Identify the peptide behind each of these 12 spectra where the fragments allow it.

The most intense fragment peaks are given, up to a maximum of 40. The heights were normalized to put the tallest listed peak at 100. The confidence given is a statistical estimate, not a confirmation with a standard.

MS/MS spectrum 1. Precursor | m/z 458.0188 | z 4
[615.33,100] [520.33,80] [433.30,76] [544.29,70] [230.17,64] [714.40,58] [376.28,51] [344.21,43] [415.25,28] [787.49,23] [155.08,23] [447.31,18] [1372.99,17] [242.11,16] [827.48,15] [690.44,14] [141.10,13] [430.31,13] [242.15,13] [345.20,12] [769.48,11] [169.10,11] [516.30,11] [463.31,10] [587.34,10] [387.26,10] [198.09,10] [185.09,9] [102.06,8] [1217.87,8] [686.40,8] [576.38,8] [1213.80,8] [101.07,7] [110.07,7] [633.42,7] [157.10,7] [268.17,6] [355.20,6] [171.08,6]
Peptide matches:
#1 [+229.1629]-NAEAVLQSPGLSGK[+229.1629]: 99%
Molecular formula: C74[13C]8H139N19[15N]2O25 | Explained intensity: 85%
Matched peaks:
imm Q	101.07
imm E	102.06
int(PG)	155.08
int(SP-CO)	157.10
int(SP)	185.09
intact tag	230.17
int(SPG)	242.11
int(LQ)	242.15
int(PGL)	268.17
b1	344.21
int(SPGL)	355.20
y1	376.28
a2	387.26
b2	415.25
y2	433.30
a3	516.30
y3	520.33
b3	544.29
a4	587.34
b4	615.33
y4	633.42
a5	686.40
y5	690.44
b5	714.40
y6-H2O	769.48
y6	787.49
b6	827.48

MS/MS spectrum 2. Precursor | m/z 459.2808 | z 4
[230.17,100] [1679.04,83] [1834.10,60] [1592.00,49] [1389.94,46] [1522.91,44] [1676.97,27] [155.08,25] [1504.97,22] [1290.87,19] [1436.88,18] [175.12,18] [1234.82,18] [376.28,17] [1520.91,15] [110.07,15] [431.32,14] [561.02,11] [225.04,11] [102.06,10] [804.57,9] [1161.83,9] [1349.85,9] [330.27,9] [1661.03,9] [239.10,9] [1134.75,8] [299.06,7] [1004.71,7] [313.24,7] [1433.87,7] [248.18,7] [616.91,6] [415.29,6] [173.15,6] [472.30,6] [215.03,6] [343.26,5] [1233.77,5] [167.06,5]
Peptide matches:
#1 [+229.1629]-IEEEQK[+229.1629]SK[+229.1629]R: 90%
Molecular formula: C71[13C]12H143N18[15N]3O24 | Explained intensity: 27%
Matched peaks:
imm E	102.06
y1	175.12
intact tag	230.17
b1	343.26
b2	472.30
y6	1233.77
p	1834.10

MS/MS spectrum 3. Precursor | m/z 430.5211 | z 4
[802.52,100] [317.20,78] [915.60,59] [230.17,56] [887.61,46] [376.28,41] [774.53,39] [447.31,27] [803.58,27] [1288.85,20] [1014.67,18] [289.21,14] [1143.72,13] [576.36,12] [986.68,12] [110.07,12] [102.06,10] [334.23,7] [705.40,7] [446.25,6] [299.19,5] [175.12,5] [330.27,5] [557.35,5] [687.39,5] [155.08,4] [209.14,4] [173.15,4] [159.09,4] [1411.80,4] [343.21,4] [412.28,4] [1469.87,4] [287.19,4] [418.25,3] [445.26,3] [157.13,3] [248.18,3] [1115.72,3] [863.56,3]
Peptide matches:
#1 [+229.1629]-SQK[+229.1629]LVEEAK[+229.1629]: 99%
Molecular formula: C68[13C]12H138N15[15N]3O22 | Explained intensity: 80%
Matched peaks:
imm E	102.06
intact tag	230.17
a1	289.21
b1	317.20
y1	376.28
b2	445.26
y2	447.31
y3	576.36
y4-H2O	687.39
y4	705.40
a3	774.53
b3	802.52
a4	887.61
b4	915.60
a5	986.68
b5	1014.67
a6	1115.72
b6	1143.72

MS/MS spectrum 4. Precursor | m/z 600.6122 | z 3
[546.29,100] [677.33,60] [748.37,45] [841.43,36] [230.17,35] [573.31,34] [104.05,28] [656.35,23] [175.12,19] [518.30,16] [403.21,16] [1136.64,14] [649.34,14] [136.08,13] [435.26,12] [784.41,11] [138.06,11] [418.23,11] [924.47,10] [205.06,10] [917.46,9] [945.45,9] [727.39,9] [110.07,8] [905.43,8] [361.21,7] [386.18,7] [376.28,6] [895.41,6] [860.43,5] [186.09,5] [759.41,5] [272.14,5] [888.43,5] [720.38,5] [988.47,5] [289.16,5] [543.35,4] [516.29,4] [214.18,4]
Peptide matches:
#1 [+229.1629]-MGQMAM[+15.9949]GGAM[+15.9949]GINNR: 99%
Molecular formula: C67[13C]4H123N22[15N]O23S4 | Explained intensity: 84%
Matched peaks:
imm M	104.05
y1	175.12
int(GQ)	186.09
int(M[+15.9949]G)	205.06
intact tag	230.17
y2-NH3	272.14
y2	289.16
b1	361.21
y3-NH3	386.18
y3	403.21
b2	418.23
y4	516.29
a3	518.30
b3	546.29
y5	573.31
a4	649.34
y6-CH4SO	656.35
b4	677.33
a5	720.38
y7-CH4SO	727.39
b5	748.37
y8-CH4SO	784.41
y9-CH4SO	841.43
b7-CH4SO	888.43
b6	895.41
y9	905.43
b8-CH4SO	945.45
y10-CH4SO	988.47

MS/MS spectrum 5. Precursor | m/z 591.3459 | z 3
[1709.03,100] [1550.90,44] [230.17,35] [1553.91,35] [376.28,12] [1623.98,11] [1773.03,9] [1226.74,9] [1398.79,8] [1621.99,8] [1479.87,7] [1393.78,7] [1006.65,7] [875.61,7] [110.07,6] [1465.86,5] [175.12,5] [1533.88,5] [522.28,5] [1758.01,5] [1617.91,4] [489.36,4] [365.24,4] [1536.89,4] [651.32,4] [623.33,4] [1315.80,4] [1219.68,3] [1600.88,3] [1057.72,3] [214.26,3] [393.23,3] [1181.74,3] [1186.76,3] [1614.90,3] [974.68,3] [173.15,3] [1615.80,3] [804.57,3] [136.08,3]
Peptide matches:
#1 [+229.1629]-YEEM[+15.9949]QK[+229.1629]IK[+229.1629]: 90%
Molecular formula: C71[13C]12H137N14[15N]3O22S | Explained intensity: 23%
Matched peaks:
imm Y	136.08
intact tag	230.17
a1	365.24
y1	376.28
b1	393.23
y2	489.36
b2	522.28
a3	623.33
b3	651.32
y4	974.68
y5-CH4SO	1057.72
y6-CH4SO	1186.76
b6-CH4SO	1219.68
y7-CH4SO	1315.80

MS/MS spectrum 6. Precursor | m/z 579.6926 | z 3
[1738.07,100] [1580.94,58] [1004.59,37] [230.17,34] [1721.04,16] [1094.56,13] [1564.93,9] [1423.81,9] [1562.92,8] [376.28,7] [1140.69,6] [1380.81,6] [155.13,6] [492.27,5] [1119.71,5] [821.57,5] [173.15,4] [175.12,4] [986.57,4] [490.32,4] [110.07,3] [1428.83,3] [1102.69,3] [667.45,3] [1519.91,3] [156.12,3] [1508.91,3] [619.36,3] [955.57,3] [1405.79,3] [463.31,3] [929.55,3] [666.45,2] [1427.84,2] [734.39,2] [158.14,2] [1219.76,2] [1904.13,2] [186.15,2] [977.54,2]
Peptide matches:
#1 [+229.1629]-K[+229.1629]IFRDEGGK[+229.1629]: 90%
Molecular formula: C70[13C]12H136N17[15N]3O20 | Explained intensity: 13%
Matched peaks:
intact tag	230.17
y1	376.28
y3	490.32
y4	619.36
y5	734.39

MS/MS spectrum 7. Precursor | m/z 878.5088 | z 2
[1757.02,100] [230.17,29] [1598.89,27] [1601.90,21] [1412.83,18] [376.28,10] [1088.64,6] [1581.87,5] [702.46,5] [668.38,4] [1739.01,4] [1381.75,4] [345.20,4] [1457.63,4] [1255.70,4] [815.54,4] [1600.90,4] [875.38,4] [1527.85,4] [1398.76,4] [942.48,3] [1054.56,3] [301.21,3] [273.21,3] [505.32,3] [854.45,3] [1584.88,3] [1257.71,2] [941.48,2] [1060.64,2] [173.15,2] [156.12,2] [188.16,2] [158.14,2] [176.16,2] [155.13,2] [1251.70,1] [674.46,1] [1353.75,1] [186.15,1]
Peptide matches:
#1 [+229.1629]-DK[+229.1629]LSGEYEK[+229.1629]: 99%
Molecular formula: C70[13C]12H133N14[15N]3O24 | Explained intensity: 25%
Matched peaks:
intact tag	230.17
b1	345.20
y1	376.28
y2	505.32
y3	668.38
a2	674.46
b2	702.46
b3	815.54
y5	854.45
y6	941.48
y7	1054.56
a6	1060.64
b6	1088.64
b7	1251.70

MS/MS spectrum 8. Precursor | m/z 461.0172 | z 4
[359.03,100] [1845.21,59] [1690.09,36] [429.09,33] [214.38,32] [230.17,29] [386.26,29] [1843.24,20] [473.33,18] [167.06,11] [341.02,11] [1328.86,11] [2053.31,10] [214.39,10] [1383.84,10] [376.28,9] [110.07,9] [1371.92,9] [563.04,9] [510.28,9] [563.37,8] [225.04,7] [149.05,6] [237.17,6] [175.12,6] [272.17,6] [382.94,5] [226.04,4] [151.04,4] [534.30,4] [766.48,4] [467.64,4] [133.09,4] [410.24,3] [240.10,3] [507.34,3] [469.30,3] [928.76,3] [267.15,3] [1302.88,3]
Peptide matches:
#1 [+229.1629]-GVM[+15.9949]INK[+229.1629]DVTHPR: 90%
Molecular formula: C74[13C]8H139N21[15N]2O22S | Explained intensity: 16%
Matched peaks:
imm H	110.07
y1	175.12
intact tag	230.17
y2	272.17
b2	386.26
b3-CH4SO	469.30
y4	510.28

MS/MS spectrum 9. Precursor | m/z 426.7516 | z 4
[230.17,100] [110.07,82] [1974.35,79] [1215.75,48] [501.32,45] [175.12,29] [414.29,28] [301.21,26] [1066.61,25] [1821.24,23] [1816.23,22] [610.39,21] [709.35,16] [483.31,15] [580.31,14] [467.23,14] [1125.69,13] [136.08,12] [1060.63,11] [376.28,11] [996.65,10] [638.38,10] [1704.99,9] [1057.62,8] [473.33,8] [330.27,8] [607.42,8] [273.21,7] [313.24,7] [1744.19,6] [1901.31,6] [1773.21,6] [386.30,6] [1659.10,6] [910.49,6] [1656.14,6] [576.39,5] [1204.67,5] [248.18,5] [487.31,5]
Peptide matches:
#1 [+229.1629]-ALSHK[+229.1629]ELYER: 99%
Molecular formula: C71[13C]8H128N18[15N]2O21 | Explained intensity: 60%
Matched peaks:
imm H	110.07
imm Y	136.08
y1	175.12
intact tag	230.17
a1	273.21
b1	301.21
a2	386.30
b2	414.29
y3	467.23
a3	473.33
b3-H2O	483.31
int(K[+229.1629]E)	487.31
b3	501.32
y4	580.31
b7-H2O++	610.39
b4	638.38
y5	709.35
y6	1066.61

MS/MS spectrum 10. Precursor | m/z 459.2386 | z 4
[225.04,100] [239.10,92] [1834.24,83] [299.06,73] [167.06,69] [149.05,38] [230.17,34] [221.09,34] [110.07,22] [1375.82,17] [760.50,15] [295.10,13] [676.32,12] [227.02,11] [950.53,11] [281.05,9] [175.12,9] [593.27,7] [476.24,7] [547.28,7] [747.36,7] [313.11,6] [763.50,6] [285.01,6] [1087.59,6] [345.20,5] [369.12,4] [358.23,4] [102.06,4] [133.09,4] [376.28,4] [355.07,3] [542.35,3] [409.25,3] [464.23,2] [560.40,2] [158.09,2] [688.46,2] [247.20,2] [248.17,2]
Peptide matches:
#1 [+229.1629]-DMAEAHK[+229.1629]EAMSR: 90%
Molecular formula: C70[13C]8H130N20[15N]2O24S2 | Explained intensity: 18%
Matched peaks:
imm E	102.06
imm H	110.07
y1-NH3	158.09
y1	175.12
intact tag	230.17
b1	345.20
y4	464.23
b2	476.24
b3	547.28
y5	593.27
b4	676.32
b5	747.36
y6	950.53
y7	1087.59

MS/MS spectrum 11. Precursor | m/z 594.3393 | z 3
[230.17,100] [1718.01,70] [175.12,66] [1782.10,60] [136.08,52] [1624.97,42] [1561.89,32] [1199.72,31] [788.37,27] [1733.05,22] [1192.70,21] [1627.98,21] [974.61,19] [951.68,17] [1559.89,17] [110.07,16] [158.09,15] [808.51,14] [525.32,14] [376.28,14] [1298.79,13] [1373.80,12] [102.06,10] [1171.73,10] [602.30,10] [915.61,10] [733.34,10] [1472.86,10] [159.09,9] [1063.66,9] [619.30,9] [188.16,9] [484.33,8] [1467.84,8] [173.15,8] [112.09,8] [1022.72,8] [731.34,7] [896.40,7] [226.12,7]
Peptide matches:
#1 [+229.1629]-YEALK[+229.1629]EPM[+15.9949]VAR: 90%
Molecular formula: C74[13C]8H135N17[15N]2O22S | Explained intensity: 35%
Matched peaks:
imm E	102.06
imm R-NH3	112.09
imm Y	136.08
y1-NH3	158.09
y1	175.12
intact tag	230.17
y5-CH4SO	525.32
b5	1063.66
b6	1192.70

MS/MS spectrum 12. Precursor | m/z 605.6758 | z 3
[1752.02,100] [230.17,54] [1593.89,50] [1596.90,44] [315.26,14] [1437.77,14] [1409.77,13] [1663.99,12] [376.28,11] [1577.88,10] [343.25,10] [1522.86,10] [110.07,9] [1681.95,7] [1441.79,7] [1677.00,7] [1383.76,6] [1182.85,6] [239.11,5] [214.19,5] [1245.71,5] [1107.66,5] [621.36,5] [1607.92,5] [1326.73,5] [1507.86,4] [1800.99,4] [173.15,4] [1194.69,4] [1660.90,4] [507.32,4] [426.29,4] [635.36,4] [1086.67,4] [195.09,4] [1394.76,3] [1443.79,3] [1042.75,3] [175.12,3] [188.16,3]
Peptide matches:
#1 [+229.1629]-LM[+15.9949]MSK[+229.1629]ENMK[+229.1629]: 50%
#2 [+229.1629]-LMM[+15.9949]SK[+229.1629]ENMK[+229.1629]: 35%
These differ only in where the modification sits.
Matched peaks under the best match:
intact tag	230.17
a1	315.26
b1	343.25
y1	376.28
b2-CH4SO	426.29
y2	507.32
y3	621.36
y5	1107.66
y6	1194.69

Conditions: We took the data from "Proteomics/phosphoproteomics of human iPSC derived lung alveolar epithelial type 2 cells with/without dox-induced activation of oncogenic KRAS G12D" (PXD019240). The analysed material came from Homo sapiens. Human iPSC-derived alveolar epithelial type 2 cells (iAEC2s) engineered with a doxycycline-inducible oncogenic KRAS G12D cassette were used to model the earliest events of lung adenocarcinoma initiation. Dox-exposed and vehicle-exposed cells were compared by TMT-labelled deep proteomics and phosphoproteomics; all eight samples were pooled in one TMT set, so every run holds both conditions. enzyme=trypsin. The instrument was Q Exactive HF-X. The peak lists were processed by MaxQuant, which moves fragments of known charge to their 1+ m/z.